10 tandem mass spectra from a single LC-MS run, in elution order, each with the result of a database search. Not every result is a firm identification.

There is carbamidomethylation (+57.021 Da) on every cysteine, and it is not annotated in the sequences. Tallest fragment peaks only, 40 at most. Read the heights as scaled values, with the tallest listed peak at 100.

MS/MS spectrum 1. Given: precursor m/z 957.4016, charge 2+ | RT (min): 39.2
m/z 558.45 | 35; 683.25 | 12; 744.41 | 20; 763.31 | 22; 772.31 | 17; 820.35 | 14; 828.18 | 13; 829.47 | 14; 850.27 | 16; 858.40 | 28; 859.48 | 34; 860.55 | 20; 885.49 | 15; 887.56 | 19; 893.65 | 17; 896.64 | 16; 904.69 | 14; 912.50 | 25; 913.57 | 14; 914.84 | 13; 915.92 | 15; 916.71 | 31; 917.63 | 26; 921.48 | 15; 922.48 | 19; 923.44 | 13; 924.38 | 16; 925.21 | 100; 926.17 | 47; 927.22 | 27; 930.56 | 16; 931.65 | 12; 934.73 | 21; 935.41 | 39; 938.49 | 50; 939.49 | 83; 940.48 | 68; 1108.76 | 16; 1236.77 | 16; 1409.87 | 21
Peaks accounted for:
y13++ or y6+: 763.31
y12+: 1409.87
y9+: 1108.76
b8+: 921.48
ID: M[Oxidation]QNDTAEN[Deamidated]ETTEKEEK
Reliability: 35%

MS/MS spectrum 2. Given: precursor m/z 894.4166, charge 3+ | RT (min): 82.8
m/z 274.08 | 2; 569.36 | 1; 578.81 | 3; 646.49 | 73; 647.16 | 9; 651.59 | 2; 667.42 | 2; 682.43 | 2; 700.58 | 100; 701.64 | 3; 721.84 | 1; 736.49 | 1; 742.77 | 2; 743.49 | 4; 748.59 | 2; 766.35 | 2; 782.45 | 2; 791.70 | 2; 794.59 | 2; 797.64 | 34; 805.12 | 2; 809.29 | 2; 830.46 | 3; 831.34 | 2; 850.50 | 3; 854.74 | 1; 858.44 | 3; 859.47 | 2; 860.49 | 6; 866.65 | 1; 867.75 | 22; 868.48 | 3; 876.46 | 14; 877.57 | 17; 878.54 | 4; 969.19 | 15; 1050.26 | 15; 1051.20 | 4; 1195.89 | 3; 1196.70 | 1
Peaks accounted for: none
ID: none found

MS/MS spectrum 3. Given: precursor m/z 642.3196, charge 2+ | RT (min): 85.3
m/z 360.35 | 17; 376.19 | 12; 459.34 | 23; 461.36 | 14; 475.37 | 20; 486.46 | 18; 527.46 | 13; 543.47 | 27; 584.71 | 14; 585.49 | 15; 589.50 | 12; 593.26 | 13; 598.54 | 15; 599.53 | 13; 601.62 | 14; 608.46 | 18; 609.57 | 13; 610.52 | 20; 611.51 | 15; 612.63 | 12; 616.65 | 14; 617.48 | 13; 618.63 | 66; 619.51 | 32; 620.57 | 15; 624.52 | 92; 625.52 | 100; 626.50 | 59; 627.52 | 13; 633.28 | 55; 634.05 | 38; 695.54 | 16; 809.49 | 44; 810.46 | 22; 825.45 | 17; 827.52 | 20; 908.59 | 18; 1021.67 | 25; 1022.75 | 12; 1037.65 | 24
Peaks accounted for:
precursor-H2O++: 633.28
y7+: 809.49
y9+: 1021.67
y7+ 13C: 810.46
b4+: 475.37
y5+: 608.46
y8+: 908.59
y6+: 695.54
y4+: 461.36
b3+: 376.19
b5+: 589.50
y9+ 13C: 1022.75
ID: VM[Dioxidation]LVNSM[Oxidation]NTVK
Reliability: 85%
Mods: dioxidation on M2 and oxidation on M7

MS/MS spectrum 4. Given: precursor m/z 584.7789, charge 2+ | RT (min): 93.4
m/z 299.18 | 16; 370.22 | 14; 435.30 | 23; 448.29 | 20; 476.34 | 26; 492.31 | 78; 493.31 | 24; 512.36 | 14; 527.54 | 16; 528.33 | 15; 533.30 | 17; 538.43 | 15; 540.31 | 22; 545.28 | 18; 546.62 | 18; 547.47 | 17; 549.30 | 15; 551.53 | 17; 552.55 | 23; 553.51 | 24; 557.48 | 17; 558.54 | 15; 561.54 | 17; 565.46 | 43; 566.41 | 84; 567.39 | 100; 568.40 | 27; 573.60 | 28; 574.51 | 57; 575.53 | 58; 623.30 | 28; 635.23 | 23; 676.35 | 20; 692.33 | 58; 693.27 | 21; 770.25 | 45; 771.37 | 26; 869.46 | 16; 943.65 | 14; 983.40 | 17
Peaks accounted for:
y4+: 492.31
precursor-H2O++: 575.53
y6+: 770.25
y5+: 623.30
y6+ 13C: 771.37
y4+ 13C: 493.31
y3+: 435.30
b6+: 676.35
b5+: 545.28
y8+: 983.40
b3+: 299.18
y7+: 869.46
a4+: 370.22
ID: LANVM[Oxidation]MGPYR as its M+1 isotope
Reliability: 85%
Mods: oxidation on M5

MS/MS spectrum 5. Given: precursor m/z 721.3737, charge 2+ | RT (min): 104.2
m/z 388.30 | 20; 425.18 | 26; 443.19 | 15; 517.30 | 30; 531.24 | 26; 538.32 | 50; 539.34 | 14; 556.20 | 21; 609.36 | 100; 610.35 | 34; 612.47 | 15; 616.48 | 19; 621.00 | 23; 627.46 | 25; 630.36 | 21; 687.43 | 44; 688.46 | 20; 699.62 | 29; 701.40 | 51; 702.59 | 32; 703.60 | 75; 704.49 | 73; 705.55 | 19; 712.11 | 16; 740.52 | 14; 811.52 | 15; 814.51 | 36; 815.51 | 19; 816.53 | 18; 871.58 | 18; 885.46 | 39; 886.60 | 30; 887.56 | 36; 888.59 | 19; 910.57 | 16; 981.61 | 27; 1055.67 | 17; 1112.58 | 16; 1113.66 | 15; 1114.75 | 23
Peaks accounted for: none
ID: unassigned

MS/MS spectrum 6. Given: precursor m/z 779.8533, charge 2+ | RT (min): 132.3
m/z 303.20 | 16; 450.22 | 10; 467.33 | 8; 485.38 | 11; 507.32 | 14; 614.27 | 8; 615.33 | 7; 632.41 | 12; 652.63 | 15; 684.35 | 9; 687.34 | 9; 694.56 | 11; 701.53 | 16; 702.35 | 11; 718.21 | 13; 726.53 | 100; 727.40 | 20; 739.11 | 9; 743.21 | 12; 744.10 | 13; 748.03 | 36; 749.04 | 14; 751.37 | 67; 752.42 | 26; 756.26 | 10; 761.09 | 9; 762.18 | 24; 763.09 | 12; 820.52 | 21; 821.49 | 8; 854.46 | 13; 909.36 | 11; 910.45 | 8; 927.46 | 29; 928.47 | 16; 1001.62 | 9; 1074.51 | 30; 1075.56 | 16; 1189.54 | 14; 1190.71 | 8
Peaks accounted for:
y9+: 1074.51
y8+: 927.46
y8+ 13C: 928.47
y3+: 303.20
y9+ 13C: 1075.56
y5+: 507.32
y10+: 1189.54
b6+: 632.41
b5+: 485.38
y4+: 450.22
y10+ 13C: 1190.71
b5-H2O+: 467.33
b6-H2O+: 614.27
ID: VGVNDFCPM[Dioxidation]GFGVK
Reliability: 85%
Mods: dioxidation on M9

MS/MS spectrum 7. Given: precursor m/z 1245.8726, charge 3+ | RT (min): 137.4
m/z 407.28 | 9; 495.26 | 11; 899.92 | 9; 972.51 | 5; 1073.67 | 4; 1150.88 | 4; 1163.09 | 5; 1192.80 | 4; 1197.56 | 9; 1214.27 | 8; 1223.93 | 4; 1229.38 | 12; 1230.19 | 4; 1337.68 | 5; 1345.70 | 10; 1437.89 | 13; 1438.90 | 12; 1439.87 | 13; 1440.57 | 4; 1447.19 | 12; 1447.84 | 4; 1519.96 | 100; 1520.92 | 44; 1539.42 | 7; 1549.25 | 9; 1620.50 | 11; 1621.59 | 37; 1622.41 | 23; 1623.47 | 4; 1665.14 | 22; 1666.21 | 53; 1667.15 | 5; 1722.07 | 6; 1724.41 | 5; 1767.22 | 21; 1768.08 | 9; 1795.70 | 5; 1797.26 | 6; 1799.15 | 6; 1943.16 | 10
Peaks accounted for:
y17++: 972.51
b20-H2O++: 1073.67
ID: CMEALGM[Oxidation]ESGEIHSDQITASSQYSTNWSAERSR as its M+1 isotope
Reliability: 50%

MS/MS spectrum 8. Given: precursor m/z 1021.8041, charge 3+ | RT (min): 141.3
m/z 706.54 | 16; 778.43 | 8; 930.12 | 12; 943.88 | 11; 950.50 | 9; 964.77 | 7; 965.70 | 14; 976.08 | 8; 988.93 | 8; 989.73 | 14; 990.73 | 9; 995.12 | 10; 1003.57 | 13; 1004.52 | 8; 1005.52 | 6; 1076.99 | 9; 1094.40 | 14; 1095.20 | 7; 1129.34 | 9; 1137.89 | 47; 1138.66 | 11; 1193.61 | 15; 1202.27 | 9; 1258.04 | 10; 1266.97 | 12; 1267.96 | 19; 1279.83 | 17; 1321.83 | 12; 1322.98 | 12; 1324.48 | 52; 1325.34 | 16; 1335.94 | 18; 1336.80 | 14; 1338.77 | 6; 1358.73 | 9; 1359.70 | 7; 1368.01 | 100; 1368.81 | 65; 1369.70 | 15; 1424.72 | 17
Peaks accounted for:
y24++: 1368.01
y23++: 1324.48
y20++: 1137.89
y25++: 1424.72
y19++: 1094.40
y22++: 1266.97
y25+++: 950.50
ID: TNISDEESEQATEMLVHNAQN[Deamidated]LM[Oxidation]QSVK
Reliability: 25%
Other possibilities: TNISDEESEQATEM[Oxidation]LVHNAQNLMQ[Deamidated]SVK, 20%; TNISDEESEQATEMLVHN[Deamidated]AQNLM[Oxidation]QSVK, 10%; TNISDEESEQATEMLVHNAQNLM[Oxidation]QSVK as its M+1 isotope, 5%

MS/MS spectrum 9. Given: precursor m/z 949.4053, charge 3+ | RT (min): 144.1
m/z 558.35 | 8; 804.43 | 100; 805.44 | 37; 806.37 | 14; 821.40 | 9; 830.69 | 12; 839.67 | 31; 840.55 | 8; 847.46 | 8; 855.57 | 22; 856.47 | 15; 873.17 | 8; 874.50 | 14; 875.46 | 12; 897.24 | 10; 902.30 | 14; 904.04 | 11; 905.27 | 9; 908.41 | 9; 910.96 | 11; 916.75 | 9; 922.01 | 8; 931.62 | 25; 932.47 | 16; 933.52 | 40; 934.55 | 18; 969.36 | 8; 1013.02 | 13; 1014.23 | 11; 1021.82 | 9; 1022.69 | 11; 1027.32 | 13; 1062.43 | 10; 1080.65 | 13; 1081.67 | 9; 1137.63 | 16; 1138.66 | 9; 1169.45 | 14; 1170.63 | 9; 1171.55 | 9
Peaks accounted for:
y8+: 804.43
y9+: 933.52
y8+ 13C: 805.44
y16++: 839.67
b15++: 855.57
y9+ 13C: 934.55
y11+: 1137.63
b10+: 1169.45
b18-H2O++: 1013.02
y10+: 1080.65
y20++ or a9+: 1027.32
y10+ 13C: 1081.67
b10+ 13C: 1170.63
y11+ 13C: 1138.66
ID: NM[Dioxidation]NCIEM[Oxidation]GGNPLENSGFEPGAFDGLK
Reliability: 30%

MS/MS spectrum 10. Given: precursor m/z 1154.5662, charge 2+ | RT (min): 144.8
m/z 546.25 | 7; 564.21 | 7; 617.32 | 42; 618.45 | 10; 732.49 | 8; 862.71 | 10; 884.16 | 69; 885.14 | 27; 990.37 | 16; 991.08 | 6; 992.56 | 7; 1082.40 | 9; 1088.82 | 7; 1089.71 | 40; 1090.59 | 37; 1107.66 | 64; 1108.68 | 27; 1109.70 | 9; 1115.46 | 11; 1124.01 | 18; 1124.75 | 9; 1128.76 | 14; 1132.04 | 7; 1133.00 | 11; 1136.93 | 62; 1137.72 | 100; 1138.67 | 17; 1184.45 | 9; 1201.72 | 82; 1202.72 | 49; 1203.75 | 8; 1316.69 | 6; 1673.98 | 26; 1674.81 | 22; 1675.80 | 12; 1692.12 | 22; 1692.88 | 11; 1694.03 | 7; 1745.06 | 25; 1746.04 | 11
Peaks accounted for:
y10+: 1201.72
b10+: 1107.66
y10+ 13C: 1202.72
y5+: 617.32
b10-H2O+: 1089.71
b10+ 13C: 1108.68
b15-H2O+: 1673.98
y15+: 1745.06
b15-H2O+ 13C: 1674.81
y15+ 13C: 1746.04
y5+ 13C: 618.45
y6+: 732.49
y9+: 1088.82
b5-H2O+: 546.25
b5+: 564.21
b9+: 992.56
y11+: 1316.69
ID: EISPDTTLLDLQNNDISELR, carrying a sodium ion in place of a proton (+21.982 Da) at an undetermined site
Reliability: 40%

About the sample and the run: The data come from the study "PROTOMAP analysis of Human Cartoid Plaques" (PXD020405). This sample is of Homo sapiens origin. The sample: material: carotid atherosclerotic plaque tissue; clinical group: carotid atherosclerosis; method: SDS-PAGE in-gel tryptic digest, label-free LC-MS/MS; fraction: gel band 4. Digestion: trypsin. The technique used to fragment the peptides was CID. Fragments were measured at unit resolution, so match them within 0.5 m/z.